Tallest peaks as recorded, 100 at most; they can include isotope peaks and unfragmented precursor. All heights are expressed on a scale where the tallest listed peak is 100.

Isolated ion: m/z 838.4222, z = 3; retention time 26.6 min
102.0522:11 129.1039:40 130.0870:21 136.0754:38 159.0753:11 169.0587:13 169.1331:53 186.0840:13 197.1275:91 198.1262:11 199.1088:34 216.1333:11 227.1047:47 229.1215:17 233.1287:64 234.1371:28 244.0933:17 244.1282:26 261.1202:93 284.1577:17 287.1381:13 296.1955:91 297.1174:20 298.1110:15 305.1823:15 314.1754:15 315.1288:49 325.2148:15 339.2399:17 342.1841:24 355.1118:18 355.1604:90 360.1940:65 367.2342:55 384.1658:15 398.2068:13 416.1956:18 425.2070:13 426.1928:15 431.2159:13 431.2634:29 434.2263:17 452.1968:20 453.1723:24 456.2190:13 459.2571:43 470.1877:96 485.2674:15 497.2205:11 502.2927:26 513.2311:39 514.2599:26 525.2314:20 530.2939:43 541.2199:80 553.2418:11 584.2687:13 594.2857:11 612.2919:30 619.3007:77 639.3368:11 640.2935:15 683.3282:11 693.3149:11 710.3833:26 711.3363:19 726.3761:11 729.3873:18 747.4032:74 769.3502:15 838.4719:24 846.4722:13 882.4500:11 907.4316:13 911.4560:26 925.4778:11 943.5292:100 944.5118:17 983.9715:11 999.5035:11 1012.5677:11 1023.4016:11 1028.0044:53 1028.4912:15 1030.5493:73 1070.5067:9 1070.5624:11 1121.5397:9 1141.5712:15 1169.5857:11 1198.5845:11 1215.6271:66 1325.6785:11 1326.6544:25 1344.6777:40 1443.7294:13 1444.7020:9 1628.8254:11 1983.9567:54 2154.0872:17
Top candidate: YPVVAPEQDAVEGQSPVKGQEASK (confidence 0.99)
Chemical formula: C109H173N29O39; Monoisotopic mass: 2512.2445 Da; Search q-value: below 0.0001; Neutral mass: 2512.245 Da; Order not fixed by the main ion series: Y1-P2, P6-A10, G13-Q14, G19-Q20, A22-K24
Ion assignments: 943.53 (y9), 470.19 (internal-PEQD), 261.12 (b2), 197.13 (internal-PV), 296.20 (internal-PVV), 355.16 (internal-PEQ), 619.30 (y6), 747.40 (y7), 1030.55 (y10), 1215.63 (y12), 360.19 (b3), 233.13 (a2), 367.23 (internal-PVVA), 1983.96 (y19), 1028.00 (y20^2), 169.13 (internal-PV-CO), 315.13 (internal-QDA), 227.10 (internal-PE), 459.26 (b4), 530.29 (b5), 129.10 (y1-H2O), 1344.68 (y13), 136.08 (imm Y), 199.11 (internal-PE-CO), 431.26 (a4), 1326.65 (y13-H2O), 342.18 (b3-H2O), 130.09 (y1-NH3), 729.39 (y7-H2O), 2154.09 (y21), 434.23 (y4), 244.09 (internal-QD), 1141.57 (y11-NH3), 640.29 (internal-PEQDAV), 305.18 (y3), 846.47 (y8), 1443.73 (y14), 1169.59 (b11), 983.97 (y19-NH3^2), 159.08 (internal-AS), 216.13 (y2-H2O), 1198.58 (y12-NH3), 1070.51 (b10)

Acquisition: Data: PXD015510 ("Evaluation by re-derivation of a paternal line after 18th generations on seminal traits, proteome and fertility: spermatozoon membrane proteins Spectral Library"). The sample analysed here came from Oryctolagus cuniculus cuniculus. Recorded for this sample: strain: paternal line R; material: spermatozoa. Digestion was done with trypsin. Acquired on TripleTOF 5600.